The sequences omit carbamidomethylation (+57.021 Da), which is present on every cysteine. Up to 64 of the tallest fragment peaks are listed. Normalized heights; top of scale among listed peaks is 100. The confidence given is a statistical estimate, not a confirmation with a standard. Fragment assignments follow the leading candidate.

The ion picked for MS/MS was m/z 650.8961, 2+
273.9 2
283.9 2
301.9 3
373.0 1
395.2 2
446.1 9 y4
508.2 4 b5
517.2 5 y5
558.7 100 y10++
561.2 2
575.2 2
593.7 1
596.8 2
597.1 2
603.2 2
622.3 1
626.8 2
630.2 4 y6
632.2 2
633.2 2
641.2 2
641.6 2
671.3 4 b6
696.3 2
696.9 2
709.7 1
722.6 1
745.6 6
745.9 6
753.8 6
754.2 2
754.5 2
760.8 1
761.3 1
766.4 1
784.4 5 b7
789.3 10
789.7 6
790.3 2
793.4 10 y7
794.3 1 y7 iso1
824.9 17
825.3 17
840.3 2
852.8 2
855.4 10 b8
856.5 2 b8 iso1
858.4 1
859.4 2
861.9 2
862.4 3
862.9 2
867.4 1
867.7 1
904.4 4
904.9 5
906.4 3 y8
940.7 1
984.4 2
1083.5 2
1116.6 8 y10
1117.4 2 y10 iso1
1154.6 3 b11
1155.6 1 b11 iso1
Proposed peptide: ALPLLYLAEVAK (0.99)
Mods: none | Formula: C63H105N13O16 | Calculated monoisotopic mass: 1299.7802 Da | Intensity explained: 54% | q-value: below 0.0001 | Precursor neutral mass: 1299.778 Da

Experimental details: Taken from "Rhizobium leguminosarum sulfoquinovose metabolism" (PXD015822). Sample from Rhizobium cf. leguminosarum. Digest: trypsin. Spectra from LTQ Orbitrap Elite, fragmentation method CID. Low-resolution MS/MS; allow 0.5 m/z on fragment masses.